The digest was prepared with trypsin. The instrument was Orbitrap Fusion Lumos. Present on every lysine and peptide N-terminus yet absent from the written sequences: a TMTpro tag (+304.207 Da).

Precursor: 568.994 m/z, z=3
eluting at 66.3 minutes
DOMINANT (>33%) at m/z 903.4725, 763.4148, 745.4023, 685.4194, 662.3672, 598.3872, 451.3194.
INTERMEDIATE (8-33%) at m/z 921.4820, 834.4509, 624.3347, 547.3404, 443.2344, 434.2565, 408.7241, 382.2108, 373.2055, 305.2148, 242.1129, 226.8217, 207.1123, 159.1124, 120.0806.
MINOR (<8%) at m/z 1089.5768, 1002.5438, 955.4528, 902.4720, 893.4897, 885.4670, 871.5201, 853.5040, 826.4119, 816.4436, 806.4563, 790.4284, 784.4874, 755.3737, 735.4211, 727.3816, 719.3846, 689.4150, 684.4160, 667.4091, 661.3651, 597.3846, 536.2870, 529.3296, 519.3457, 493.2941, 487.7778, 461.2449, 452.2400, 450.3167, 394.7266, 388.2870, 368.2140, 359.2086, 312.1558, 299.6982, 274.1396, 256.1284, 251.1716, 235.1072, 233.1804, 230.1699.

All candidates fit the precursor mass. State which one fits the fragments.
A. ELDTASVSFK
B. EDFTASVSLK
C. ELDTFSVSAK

A, that is, ELDTASVSFK.

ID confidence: confident
Fragment assignments: 451.3194 y1 +K, 598.3872 y2 +F, 299.6982 y2++, 685.4194 y3 +S, 784.4874 y4 +V, 871.5201 y5 +S, 434.2565 b1 +E, 547.3404 b2 +L, 662.3672 b3 +D, 763.4148 b4 +T, 834.4509 b5 +A, 921.4820 b6 +S, 667.4091 y3-H2O, 853.5040 y5-H2O, 529.3296 b2-H2O, 745.4023 b4-H2O, 816.4436 b5-H2O, 903.4725 b6-H2O, 1002.5438 b7-H2O, 1089.5768 b8-H2O, 519.3457 a2, 735.4211 a4, 806.4563 a5, 893.4897 a6, 207.1123 int(SF-CO), 235.1072 int(SF), 256.1284 int(SVS-H2O), 274.1396 int(SVS), 120.0806 immonium F, 305.2148 cleaved tag